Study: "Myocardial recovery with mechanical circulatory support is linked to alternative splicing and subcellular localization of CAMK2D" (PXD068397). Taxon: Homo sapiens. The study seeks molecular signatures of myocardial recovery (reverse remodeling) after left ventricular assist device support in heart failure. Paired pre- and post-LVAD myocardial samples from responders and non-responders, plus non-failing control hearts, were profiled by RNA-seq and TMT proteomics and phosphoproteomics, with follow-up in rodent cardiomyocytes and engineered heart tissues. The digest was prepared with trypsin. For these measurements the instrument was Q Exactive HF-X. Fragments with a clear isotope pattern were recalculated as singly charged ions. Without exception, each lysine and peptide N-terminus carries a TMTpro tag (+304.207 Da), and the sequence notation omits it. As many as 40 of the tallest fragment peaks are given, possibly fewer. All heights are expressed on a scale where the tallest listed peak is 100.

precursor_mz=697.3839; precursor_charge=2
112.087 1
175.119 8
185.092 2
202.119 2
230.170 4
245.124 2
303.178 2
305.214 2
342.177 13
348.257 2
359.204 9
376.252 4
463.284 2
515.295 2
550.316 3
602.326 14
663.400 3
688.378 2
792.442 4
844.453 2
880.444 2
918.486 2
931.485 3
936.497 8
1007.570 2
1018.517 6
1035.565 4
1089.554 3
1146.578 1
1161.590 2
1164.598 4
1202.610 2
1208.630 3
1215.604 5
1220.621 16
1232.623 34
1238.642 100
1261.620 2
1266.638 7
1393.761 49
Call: ASSLESGVPSR (prob. 99%)
Molecular formula: C52[13C]7H101N15[15N]2O21
Theoretical neutral mass: 1392.7533 Da
Error: -0.1 ppm
Cleavages seen: 9 of 10
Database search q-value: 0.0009
Peak identities:
ion	m/z
y1 +R	175.119
y3 +PS	359.204
y5 +GV	515.295
y6 +S	602.326
y8 +LE	844.453
y9 +S	931.485
y10 +S	1018.517
b1 +A	376.252
b2 +S	463.284
b3 +S	550.316
b4 +L	663.400
b5 +E	792.442
b7 +SG	936.497
b8 +V	1035.565
y2-NH3	245.124
y3-NH3	342.177
b7-H2O	918.486
a1	348.257
a8	1007.570
precursor-H2O++	688.378
precursor	1393.761
immonium R-NH3	112.087
cleaved tag	305.214